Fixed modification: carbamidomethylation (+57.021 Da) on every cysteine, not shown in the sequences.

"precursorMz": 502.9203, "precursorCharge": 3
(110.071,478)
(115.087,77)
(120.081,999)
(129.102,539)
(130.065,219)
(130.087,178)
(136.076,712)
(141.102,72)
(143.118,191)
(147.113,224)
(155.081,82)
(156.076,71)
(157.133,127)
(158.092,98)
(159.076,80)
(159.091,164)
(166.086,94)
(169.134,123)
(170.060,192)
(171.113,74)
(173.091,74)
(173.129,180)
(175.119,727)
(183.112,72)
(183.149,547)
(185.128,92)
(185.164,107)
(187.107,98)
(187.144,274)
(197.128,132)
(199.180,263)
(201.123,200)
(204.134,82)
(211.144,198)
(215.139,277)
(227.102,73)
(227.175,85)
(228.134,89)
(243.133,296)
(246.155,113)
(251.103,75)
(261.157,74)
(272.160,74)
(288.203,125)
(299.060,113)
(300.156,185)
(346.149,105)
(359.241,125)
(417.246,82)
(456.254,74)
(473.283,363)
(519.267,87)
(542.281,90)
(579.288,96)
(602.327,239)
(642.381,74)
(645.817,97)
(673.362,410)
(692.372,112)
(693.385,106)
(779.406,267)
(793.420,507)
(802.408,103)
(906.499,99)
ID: LELADYEAENLAR
Match probability: 99%
PTMs: none | Calculated monoisotopic mass: 1505.7362 Da | Bonds covered: 9 of 12 | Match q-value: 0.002 | Species: Mus musculus | Measured neutral mass: 1505.739 Da | Residues the ladder does not order: L1-E2, L3-D5
Assigned peaks: y1 (175.119); y2 (246.155); y3 (359.241); y4 (473.283); y5 (602.327); y6 (673.362); y7 (802.408); b2 (243.133); b5 (542.281); y1-NH3 (158.092); y4-NH3 (456.254); a2 (215.139); int. LAD (300.156); imm(Y) (136.076)

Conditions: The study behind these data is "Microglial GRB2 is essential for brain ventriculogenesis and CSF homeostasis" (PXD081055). The specimen is from Mus musculus. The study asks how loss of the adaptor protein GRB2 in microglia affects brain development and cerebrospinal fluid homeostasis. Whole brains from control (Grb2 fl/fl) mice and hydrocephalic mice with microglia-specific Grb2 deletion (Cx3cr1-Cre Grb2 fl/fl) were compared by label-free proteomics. Conditions of this sample: material: whole brain; genotype: wild type (Grb2 fl/fl control). The peptides result from digestion with trypsin. The instrument was Q Exactive Plus, and the fragmentation method was HCD.